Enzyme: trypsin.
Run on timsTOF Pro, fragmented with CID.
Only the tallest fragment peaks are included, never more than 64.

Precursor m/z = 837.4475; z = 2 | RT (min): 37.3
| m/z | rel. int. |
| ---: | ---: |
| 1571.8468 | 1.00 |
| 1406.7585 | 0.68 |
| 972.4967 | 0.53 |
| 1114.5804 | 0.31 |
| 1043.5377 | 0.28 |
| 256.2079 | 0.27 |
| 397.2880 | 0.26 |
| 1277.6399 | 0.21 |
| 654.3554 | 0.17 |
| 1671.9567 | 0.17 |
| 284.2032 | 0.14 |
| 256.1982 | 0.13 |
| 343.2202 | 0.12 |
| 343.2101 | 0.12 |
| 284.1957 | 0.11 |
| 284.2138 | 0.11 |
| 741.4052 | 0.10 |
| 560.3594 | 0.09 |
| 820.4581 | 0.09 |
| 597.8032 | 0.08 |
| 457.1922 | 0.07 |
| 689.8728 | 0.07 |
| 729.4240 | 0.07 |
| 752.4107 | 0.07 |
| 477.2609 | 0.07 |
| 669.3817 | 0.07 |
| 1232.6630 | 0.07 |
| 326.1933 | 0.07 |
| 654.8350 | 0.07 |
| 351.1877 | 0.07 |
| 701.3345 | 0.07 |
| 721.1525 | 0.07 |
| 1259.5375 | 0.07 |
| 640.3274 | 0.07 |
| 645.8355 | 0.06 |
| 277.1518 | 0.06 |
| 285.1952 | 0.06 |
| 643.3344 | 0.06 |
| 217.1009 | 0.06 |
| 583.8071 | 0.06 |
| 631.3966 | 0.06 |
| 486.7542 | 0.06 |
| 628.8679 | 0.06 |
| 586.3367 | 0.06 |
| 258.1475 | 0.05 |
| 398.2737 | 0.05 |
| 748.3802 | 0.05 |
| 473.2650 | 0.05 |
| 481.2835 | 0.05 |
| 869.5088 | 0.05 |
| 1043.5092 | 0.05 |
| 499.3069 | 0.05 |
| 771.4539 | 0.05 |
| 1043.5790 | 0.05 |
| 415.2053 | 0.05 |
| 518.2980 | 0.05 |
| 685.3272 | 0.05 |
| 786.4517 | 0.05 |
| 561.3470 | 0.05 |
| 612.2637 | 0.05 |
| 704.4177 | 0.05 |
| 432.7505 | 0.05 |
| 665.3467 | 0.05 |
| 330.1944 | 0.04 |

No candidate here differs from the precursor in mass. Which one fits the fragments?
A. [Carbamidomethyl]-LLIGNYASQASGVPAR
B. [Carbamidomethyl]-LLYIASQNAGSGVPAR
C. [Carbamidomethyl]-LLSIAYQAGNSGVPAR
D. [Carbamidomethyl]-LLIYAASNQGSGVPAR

Option D. Matched b and y ions by option: 7 for A, 7 for B, 5 for C and 10 for D.

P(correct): 85%
Fragment matches: 972.4967 = y10, 1114.5804 = y12, 1043.5377 = y11, 256.2079 = a2, 397.2880 = b3, 1277.6399 = y13, 343.2101 = y3, 284.1957 = b2, 560.3594 = b4, 752.4107 = y15^2, 1232.6630 = b12, 631.3966 = b5, 486.7542 = y10^2, 586.3367 = y6, 499.3069 = y5, 771.4539 = b7-H2O